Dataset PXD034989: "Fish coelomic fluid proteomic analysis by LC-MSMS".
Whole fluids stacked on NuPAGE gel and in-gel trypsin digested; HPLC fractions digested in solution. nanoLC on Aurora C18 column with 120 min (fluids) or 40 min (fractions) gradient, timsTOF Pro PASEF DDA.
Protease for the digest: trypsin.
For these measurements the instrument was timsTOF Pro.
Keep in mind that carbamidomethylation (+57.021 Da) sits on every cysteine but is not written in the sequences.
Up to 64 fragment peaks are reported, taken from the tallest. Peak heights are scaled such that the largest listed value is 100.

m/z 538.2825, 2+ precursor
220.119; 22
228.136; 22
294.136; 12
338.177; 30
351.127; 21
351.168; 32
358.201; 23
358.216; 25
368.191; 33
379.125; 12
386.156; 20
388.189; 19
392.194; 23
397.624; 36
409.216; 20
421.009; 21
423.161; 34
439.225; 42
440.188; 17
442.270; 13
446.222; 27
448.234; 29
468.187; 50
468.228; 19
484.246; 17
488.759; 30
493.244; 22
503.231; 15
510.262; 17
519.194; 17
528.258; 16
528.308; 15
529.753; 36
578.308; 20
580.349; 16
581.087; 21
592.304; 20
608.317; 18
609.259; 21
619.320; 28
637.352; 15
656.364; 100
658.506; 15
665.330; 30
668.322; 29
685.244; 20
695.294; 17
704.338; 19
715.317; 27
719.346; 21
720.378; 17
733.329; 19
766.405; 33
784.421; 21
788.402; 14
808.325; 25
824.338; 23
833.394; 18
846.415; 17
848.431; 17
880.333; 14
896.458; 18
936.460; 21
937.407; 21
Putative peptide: VQQQVAAGM[+15.9949]K (0.90)
Monoisotopic mass: 1074.5492 Da | Precursor error: +1.2 ppm | Share of listed intensity explained: 12% | Bond coverage: 5 of 9 | Neutral mass: 1074.550 Da
Fragment ions: 228.136 b2 | 338.177 b3-18 | 351.168 y3 | 484.246 b4 | 493.244 y5 | 592.304 y6 | 720.378 y7 | 848.431 y8